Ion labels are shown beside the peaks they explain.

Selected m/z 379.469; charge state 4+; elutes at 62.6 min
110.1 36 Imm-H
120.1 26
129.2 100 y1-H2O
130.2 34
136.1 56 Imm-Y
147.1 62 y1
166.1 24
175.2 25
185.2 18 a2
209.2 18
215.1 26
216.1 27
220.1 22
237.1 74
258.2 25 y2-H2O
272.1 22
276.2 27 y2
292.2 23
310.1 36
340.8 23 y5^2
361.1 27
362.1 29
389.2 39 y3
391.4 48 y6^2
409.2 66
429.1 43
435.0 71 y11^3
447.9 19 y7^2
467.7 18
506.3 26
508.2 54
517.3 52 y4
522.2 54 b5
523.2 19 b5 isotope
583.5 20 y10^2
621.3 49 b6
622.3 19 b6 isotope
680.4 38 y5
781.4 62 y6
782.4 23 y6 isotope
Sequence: IVHGDVLTYKIEK
Conf.: 0.99
PTMs: none; Monoisotopic mass: 1513.8504 Da; Intensity explained: 58%; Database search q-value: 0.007; Source protein: Dimethyladenosine transferase 1, mitochondrial (Tfb1m, Q8JZM0); Position in protein: 107-119; Taxon: Mus musculus

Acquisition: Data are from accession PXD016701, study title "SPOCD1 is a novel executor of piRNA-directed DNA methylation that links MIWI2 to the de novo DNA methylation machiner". The sample originates from Mus musculus. Recorded for this sample: material: foetal testis; time: embryonic day 16.5; genotype: Spocd1 HA-tagged (Spocd1HA/+); treatment: benzonase; extract: anti-HA immunoprecipitation. Digestion of the proteins employed trypsin. The spectra come from Orbitrap Fusion Lumos, and fragmentation was by HCD. Fragments were measured at unit resolution, so match them within 0.5 m/z.